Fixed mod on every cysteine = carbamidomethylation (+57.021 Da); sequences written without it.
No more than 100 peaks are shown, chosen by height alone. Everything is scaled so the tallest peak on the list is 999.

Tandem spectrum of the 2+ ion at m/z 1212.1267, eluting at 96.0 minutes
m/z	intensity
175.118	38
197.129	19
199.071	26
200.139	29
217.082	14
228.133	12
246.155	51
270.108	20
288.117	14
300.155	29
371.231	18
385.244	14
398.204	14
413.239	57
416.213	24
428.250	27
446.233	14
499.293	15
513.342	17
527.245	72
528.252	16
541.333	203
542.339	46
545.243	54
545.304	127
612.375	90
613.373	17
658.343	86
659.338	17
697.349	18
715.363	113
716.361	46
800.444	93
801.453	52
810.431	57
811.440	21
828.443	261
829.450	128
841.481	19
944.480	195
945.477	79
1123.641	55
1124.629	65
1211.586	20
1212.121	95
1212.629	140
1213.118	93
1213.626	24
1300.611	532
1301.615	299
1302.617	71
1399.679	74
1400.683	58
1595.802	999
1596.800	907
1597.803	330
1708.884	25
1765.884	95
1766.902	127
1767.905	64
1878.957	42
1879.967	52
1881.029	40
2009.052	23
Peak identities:
y1 +R	175.118
y2 +A	246.155
y4 +AE	446.233
y5 +V	545.304
y10	944.480
y14	1300.611
y15 +V	1399.679
y17 +PV	1595.802
y18 +I	1708.884
y19 +G	1765.884
b2 +DT	217.082
b3 +A	288.117
b4 +K	416.213
b6 +EL	658.343
b7 +G	715.363
b8 +I	828.443
b11 +PVV	1123.641
b20	1878.957
b2-H2O	199.071
b3-H2O	270.108
b4-H2O	398.204
b5-H2O	527.245
b7-H2O	697.349
b8-H2O	810.431
prec 2+	1212.121
internal-PV	197.129
internal-AK	200.139
internal-GVA	228.133
internal-ELG	300.155
internal-KEL	371.231
internal-ELGI	413.239
internal-KELG	428.250
b5-H2O 13C	528.252
b7 13C	716.361
b8-H2O 13C	811.440
b8 13C	829.450
y10 13C	945.477
prec 2+ 13C	1212.629
y14 13C	1301.615
y14 13C2	1302.617
y15 13C	1400.683
y17 13C	1596.800
y17 13C2	1597.803
y19 13C	1766.902
y19 13C2	1767.905
b20 13C	1879.967
Hits:
- DTAKELGIPVVPGSDGGVADVAEAR (0.99)
Modifications: none; Molecular formula: C103H171N29O38; Matched intensity: 86%; Cleavages seen: 13 of 24; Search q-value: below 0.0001; From protein: Biotin carboxylase (accC, Q5LUP3); Location: 121-145; Neutral mass: 2422.239 Da; Order not fixed by the main ion series: D1-T2, E5-L6, P9-V10, P12-D15, G16-D20, A22-E23

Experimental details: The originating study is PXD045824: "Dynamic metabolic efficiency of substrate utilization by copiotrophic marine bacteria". The study covers Alteromonas macleodii and Ruegeria pomeroyi DSS-3. Experimental condition: strain: DSS-3; material: cells; medium: acetate. Enzymatic digestion was performed using trypsin. The spectra were recorded on Orbitrap Fusion.